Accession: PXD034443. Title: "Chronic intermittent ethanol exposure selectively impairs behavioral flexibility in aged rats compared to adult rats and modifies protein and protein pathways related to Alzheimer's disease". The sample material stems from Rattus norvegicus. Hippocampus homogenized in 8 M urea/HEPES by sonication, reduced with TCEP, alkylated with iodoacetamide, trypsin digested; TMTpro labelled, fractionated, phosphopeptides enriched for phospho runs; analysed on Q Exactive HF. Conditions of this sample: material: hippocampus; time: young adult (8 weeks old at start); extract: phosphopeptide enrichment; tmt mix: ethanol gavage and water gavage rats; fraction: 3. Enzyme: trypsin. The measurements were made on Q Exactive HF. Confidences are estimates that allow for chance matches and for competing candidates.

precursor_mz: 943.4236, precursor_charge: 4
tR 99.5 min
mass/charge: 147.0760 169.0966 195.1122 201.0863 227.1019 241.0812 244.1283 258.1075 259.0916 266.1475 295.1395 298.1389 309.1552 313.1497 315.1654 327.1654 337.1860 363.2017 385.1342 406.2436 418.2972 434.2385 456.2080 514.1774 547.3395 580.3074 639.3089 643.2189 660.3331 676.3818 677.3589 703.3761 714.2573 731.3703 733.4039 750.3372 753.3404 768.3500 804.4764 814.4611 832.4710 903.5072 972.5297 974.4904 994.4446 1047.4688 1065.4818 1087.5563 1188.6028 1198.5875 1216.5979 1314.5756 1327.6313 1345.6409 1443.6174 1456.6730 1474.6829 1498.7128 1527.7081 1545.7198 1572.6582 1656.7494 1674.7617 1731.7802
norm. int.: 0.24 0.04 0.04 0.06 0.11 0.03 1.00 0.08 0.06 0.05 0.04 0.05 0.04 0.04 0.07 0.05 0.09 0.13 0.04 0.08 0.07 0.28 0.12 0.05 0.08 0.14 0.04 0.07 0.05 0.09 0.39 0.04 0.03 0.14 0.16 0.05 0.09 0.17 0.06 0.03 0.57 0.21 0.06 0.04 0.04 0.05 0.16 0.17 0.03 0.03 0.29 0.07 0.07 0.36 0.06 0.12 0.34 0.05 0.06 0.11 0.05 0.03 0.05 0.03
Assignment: (+304.21)-LEEGVAS(+79.97)DEEEAEGAEPGSAPTQEPEAPPPAAPQ [confident]
Bond coverage: 15 of 33
Protein: Myosin heavy chain 14 (Myh14, A0A8I6A9A3)
Position in protein: 2008-2041
Species: Rattus norvegicus
Measured neutral mass: 3769.665 Da
Residues whose order the peaks leave open: S7-E9, A12-E24, P25-A27, P29-A31
Assignments: y2 at 244.13, b5 at 832.47, y7 at 677.36, b10-H3PO4 at 1345.64, b11-H3PO4 at 1474.68, b9-H3PO4 at 1216.60, PPPAA internal at 434.24, y1 at 147.08, b6 at 903.51, b8-H3PO4 at 1087.56, b4 at 733.40, y8-NH3 at 731.37, y6 at 580.31, APPP internal at 363.20, PTQE internal at 456.21, b12-H3PO4 at 1545.72, y2-NH3 at 227.10, PPAA internal at 337.19, b3 at 676.38, b2 at 547.34, QE internal at 258.11, y3 at 315.17, b9 at 1314.58, b1 at 418.30, b7-H3PO4 at 972.53, a5 at 804.48, EA internal at 201.09, b10 at 1443.62, EE internal at 259.09, b13-H3PO4 at 1674.76, b11 at 1572.66, y7-NH3 at 660.33, y3-NH3 at 298.14, APP internal at 266.15, PTQ internal at 327.17, y10 at 974.49, AP internal at 169.10, PTQ-H2O internal at 309.16, PGSA internal at 313.15, PP internal at 195.11, EE-H2O internal at 241.08, b14-H3PO4 at 1731.78, b5-H2O at 814.46